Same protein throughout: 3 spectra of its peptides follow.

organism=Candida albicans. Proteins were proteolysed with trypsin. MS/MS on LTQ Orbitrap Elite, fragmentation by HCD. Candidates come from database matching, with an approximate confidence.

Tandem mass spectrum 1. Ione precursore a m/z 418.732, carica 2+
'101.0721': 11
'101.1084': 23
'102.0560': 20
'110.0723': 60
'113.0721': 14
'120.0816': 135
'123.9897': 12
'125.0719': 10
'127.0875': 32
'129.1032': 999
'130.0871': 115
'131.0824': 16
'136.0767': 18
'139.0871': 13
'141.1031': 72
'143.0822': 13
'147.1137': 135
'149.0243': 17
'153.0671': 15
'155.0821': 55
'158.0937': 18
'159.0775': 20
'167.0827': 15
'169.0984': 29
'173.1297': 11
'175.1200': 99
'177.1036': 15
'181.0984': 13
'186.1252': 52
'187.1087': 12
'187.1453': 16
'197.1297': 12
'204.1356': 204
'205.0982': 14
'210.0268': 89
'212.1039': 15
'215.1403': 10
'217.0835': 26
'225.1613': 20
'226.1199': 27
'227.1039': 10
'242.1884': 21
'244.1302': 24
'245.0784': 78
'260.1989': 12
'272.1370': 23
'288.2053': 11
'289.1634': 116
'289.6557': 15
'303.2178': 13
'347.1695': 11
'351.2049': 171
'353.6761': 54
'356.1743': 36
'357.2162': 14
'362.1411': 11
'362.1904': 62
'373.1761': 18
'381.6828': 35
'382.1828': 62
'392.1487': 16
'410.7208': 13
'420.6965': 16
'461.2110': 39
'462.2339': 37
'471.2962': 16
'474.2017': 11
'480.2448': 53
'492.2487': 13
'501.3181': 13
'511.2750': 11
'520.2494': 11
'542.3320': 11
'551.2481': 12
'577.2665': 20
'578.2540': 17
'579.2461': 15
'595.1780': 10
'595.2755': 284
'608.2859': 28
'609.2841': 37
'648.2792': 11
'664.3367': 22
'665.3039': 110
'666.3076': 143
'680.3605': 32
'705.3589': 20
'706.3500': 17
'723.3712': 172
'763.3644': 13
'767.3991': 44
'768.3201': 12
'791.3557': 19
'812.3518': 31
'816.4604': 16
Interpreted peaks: {"147.1137": "y1", "204.1356": "y2", "351.2049": "y3", "480.2448": "y4", "595.2755": "y5", "723.3712": "y6", "362.1904": "y6^2", "242.1884": "b2", "357.2162": "b3", "129.1032": "y1-H2O", "130.0871": "y1-NH3", "186.1252": "y2-H2O", "187.1087": "y2-NH3", "462.2339": "y4-H2O", "577.2665": "y5-H2O", "578.2540": "y5-NH3", "705.3589": "y6-H2O", "706.3500": "y6-NH3", "353.6761": "y6-NH3^2", "225.1613": "b2-NH3", "373.1761": "internal-KDE", "392.1487": "internal-DEF", "101.1084": "Imm-K", "102.0560": "Imm-E", "120.0816": "Imm-F"}
Leading candidate: LKDEFGK
How sure: very strong, 99%
Another precursor seems to contribute: APGFGDNR, charge 2, m/z 417.20; its peaks: b2 169.0984, y1 175.1200, b3 226.1199, y2 289.1634, y4 461.2110, y5 608.2859, y6 665.3039

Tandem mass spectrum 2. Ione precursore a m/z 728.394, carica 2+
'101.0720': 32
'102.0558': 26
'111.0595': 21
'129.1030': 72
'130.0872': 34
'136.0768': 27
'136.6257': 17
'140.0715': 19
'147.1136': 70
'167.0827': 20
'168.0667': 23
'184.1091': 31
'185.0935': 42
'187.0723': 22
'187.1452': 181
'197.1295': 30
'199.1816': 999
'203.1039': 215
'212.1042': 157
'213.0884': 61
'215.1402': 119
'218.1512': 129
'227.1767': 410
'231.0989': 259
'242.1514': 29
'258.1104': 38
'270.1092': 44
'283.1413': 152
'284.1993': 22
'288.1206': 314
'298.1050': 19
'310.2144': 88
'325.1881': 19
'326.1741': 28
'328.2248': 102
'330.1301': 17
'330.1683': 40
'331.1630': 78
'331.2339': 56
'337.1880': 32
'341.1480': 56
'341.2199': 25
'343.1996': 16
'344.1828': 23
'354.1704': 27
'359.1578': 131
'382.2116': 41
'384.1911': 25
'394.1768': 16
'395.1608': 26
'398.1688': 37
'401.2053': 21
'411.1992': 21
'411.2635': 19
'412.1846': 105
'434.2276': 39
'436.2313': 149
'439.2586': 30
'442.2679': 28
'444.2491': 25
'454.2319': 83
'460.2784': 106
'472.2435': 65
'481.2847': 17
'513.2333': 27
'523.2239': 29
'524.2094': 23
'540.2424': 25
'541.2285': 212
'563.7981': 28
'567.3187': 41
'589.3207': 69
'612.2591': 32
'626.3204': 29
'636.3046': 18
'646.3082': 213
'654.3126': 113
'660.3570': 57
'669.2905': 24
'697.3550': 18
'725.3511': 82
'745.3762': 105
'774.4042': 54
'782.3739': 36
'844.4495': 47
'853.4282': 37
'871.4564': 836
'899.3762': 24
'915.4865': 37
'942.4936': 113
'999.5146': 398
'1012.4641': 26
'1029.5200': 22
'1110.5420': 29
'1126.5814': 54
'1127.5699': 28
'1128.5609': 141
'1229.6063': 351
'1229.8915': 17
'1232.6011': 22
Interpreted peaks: {"147.1136": "y1", "218.1512": "y2", "331.2339": "y3", "460.2784": "y4", "589.3207": "y5", "660.3570": "y6", "774.4042": "y7", "871.4564": "y8", "436.2313": "y8^2", "942.4936": "y9", "999.5146": "y10", "1128.5609": "y11", "1229.6063": "y12", "227.1767": "b2", "328.2248": "b3", "129.1030": "y1-H2O", "130.0872": "y1-NH3", "442.2679": "y4-H2O", "1110.5420": "y11-H2O", "310.2144": "b3-H2O", "439.2586": "b4-H2O", "567.3187": "b6-H2O", "199.1816": "a2", "184.1091": "internal-PN-CO", "187.0723": "internal-EG", "187.1452": "internal-IT-CO", "197.1295": "internal-IT-H2O", "203.1039": "internal-TE-CO", "212.1042": "internal-PN", "213.0884": "internal-TE-H2O", "215.1402": "internal-IT", "231.0989": "internal-TE", "258.1104": "internal-EGA", "270.1092": "internal-TEG-H2O", "283.1413": "internal-APN", "288.1206": "internal-TEG", "326.1741": "internal-ITE-H2O", "330.1301": "internal-AEE", "344.1828": "internal-ITE", "359.1578": "internal-TEGA", "401.2053": "internal-ITEG", "412.1846": "internal-PNAE", "541.2285": "internal-PNAEE", "654.3126": "internal-PNAEEI", "102.0558": "Imm-E"}
Leading candidate: LITEGAPNAEEIAK
How sure: very strong, 99%

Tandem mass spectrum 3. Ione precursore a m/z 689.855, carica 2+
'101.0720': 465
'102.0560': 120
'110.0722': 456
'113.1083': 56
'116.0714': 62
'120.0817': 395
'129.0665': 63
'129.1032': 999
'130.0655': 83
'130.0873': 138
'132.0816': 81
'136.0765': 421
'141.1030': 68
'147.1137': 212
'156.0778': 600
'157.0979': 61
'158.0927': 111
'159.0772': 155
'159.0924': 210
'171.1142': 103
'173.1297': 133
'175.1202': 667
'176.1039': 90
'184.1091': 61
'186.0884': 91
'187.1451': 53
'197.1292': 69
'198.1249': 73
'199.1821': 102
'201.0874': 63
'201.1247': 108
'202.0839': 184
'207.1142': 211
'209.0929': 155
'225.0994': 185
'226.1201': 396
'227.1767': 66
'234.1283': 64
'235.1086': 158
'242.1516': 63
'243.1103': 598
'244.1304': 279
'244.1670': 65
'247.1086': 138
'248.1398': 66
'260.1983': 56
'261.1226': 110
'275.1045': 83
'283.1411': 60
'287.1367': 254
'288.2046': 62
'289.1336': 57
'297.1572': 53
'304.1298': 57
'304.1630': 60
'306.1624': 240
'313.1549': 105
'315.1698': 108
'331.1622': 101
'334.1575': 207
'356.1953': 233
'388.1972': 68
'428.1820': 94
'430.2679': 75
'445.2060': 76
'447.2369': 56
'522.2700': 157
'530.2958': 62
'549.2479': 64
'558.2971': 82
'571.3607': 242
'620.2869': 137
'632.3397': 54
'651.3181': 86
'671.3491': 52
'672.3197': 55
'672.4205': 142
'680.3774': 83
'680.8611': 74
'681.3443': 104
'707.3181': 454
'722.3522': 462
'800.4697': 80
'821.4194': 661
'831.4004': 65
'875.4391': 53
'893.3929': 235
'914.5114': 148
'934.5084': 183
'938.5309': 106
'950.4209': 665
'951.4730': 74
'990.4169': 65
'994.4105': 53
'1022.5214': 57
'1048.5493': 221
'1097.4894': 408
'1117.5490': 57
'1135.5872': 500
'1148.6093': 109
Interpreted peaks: {"175.1202": "y1", "304.1630": "y2", "522.2700": "y4", "651.3181": "y5", "722.3522": "y6", "821.4194": "y7", "934.5084": "y8", "1048.5493": "y9", "1135.5872": "y10", "632.3397": "y11^2", "244.1304": "b2", "331.1622": "b3", "445.2060": "b4", "558.2971": "b5", "158.0927": "y1-NH3", "287.1367": "y2-NH3", "226.1201": "b2-H2O", "313.1549": "b3-H2O", "428.1820": "b4-NH3", "530.2958": "a5", "681.3443": "prec-NH3^2", "297.1572": "internal-SNI-H2O", "315.1698": "internal-SNI", "102.0560": "Imm-E", "120.0817": "Imm-F"}
Leading candidate: DKSNIVAEFAER
How sure: very strong, 99%

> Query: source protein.
Mitochondrial import inner membrane translocase subunit TIM50 (TIM50, Q59W44).

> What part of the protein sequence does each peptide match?
DKSNIVAEFAER (343-354), LKDEFGK (426-432), LITEGAPNAEEIAK (438-451).

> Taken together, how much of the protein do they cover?
Of 469 residues, they cover 33 (7%).